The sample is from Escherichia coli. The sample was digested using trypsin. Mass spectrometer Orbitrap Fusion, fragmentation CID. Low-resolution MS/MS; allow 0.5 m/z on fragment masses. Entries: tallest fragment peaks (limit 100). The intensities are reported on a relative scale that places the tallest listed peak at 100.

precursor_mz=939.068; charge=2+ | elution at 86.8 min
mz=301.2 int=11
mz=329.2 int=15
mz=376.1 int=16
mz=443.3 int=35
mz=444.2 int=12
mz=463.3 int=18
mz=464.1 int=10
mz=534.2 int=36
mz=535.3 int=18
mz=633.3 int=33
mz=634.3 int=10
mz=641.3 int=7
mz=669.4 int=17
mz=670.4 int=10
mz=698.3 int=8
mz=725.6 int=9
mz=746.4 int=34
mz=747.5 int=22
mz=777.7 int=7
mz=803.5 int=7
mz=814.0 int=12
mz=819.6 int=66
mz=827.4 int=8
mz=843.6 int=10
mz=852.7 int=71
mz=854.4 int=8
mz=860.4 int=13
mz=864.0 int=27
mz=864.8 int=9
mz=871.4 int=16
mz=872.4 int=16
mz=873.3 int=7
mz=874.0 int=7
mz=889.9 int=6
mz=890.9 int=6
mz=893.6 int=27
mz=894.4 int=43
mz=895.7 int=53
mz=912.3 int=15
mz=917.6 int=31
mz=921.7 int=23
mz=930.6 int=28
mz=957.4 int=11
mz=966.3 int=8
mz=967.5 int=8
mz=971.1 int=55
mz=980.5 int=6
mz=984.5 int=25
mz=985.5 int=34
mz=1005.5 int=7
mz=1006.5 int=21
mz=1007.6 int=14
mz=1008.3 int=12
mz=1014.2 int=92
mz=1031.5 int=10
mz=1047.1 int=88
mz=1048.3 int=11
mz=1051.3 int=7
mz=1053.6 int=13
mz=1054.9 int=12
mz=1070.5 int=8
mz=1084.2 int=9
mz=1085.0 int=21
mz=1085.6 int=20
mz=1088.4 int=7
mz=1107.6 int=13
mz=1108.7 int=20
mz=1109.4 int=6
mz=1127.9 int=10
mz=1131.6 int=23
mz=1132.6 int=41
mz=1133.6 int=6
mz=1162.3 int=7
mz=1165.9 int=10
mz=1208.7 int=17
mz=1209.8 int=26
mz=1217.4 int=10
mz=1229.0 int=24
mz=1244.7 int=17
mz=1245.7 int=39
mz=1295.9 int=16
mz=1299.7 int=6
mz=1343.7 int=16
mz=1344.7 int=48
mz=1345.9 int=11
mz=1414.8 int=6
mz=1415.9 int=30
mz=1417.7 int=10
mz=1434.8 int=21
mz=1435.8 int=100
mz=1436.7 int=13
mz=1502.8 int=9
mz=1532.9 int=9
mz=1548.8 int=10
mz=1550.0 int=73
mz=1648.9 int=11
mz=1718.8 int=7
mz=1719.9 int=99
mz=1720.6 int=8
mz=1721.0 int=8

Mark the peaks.
a1 at 301.2, b1 at 329.2, y1 at 376.1, b2 at 443.3, b2 isotope at 444.2, y2 at 463.3, y3 at 534.2, y4 at 633.3, y4 isotope at 634.3, a4 at 641.3, b4 at 669.4, y5 at 746.4, b6-NH3 at 854.4, b6 at 871.4, y6 at 893.6, b7 at 984.5, y7 at 1006.5, y7 isotope at 1007.6, y8 at 1107.6, b8 at 1131.6, y9 at 1208.7, b9 at 1244.7, b10 at 1343.7, b11 at 1414.8, y11-NH3 at 1417.7, y11 at 1434.8, y12 at 1548.8

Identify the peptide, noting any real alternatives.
{"(tmt)-VNPETTLFLVASK(tmt)": 0.99}

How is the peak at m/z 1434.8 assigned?
The peak at m/z 1434.8 comes from y11, that is, the last 11 residues (PETTLFLVASK), charge 1+.